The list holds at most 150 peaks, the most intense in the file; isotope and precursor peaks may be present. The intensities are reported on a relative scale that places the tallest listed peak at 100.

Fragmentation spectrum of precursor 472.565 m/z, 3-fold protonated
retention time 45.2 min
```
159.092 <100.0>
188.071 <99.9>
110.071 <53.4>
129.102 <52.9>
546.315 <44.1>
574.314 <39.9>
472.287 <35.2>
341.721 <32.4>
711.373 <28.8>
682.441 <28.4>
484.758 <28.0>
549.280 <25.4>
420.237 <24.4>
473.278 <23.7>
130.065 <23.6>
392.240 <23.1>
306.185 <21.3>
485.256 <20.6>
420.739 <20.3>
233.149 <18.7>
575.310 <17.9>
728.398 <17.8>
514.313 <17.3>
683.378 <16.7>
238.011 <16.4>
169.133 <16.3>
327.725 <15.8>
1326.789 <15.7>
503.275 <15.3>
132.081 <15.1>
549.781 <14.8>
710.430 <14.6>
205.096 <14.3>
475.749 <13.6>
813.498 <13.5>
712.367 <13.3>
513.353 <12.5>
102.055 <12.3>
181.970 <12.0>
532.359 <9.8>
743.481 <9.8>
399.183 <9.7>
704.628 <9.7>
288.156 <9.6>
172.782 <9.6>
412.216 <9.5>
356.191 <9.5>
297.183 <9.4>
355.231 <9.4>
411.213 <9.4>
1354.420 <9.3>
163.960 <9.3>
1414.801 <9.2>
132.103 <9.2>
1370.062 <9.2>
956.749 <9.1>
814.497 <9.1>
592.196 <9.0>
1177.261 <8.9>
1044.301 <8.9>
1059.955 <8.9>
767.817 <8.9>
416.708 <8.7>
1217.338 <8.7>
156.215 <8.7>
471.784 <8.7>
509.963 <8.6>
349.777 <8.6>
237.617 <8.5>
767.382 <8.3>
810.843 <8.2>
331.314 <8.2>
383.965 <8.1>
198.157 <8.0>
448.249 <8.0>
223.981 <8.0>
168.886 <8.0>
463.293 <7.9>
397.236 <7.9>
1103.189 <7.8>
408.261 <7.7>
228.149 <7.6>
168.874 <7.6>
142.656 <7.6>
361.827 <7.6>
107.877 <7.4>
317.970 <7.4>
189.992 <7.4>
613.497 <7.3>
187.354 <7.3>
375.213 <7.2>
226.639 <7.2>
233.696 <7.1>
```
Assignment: RAFQAHKEENW (confident)
Formula: C63H90N20O18 | Intensity explained: 33% | Bonds covered: 9 of 10 | Source protein: PCI domain-containing protein 2 (PCID2, Q5JVF3) | Location: 93-103 | Species: Homo sapiens | Observed mass: 1414.673 Da | Stretches of unproven order: R1-A2
Fragment annotation:
102.055 → imm. E
110.071 → imm. H
159.092 → imm. W
205.096 → y1
228.149 → b2
356.191 → b6²⁺
375.213 → b3
420.237 → b7²⁺
420.739 → b7²⁺ isotope
475.749 → b8-H2O²⁺
484.758 → b8²⁺
485.256 → b8²⁺ isotope
503.275 → b4
546.315 → a5
549.280 → b9²⁺
549.781 → b9²⁺ isotope
574.314 → b5
683.378 → a6
711.373 → b6

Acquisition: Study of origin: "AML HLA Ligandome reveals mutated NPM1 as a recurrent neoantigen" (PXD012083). Sampled organism(s): Homo sapiens. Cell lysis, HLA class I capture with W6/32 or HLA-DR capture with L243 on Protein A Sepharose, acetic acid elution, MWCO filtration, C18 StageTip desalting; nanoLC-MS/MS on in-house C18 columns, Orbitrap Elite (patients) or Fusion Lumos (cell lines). Experimental condition: material: peripheral blood mononuclear cells; clinical group: acute myeloid leukemia; extract: HLA-bound peptides (immunoprecipitation). These are peptides measured without any protease digest. Tandem mass spectra were obtained by HCD.